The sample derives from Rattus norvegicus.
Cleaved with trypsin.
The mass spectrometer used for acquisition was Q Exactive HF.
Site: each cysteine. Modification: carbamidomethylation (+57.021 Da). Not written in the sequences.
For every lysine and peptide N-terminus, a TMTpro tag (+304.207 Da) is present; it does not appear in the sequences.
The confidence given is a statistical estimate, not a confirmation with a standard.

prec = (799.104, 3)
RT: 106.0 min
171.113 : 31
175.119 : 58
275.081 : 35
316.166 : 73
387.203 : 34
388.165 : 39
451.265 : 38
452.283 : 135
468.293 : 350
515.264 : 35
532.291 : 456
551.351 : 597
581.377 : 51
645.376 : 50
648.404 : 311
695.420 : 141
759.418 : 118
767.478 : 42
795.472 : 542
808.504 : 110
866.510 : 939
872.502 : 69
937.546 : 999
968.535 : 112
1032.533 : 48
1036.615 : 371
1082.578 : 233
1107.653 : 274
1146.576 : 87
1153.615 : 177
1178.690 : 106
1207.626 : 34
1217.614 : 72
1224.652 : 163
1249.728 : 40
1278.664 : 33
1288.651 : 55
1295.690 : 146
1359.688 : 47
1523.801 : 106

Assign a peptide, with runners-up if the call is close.
FVPFAAVAAANCINIPLM[Oxidation]R
Match confidence: near certain, 99%

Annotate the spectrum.
internal AV (171.113), y1 (175.119), internal NC (275.081), internal PFA (316.166), internal PFAA (387.203), internal NCI (388.165), b1 (452.283), y4-CH4SO (468.293), y4-NH3 (515.264), y4 (532.291), b2 (551.351), y5-CH4SO (581.377), y5 (645.376), b3 (648.404), y6-CH4SO (695.420), y6 (759.418), a4 (767.478), b4 (795.472), y7-CH4SO (808.504), b5 (866.510), y7 (872.502), b6 (937.546), y8-CH4SO (968.535), y8 (1032.533), b7 (1036.615), y9-CH4SO (1082.578), b8 (1107.653), y9 (1146.576), y10-CH4SO (1153.615), b9 (1178.690), y10 (1217.614), y11-CH4SO (1224.652), b10 (1249.728), y11 (1288.651), y12-CH4SO (1295.690), y12 (1359.688), b12 (1523.801)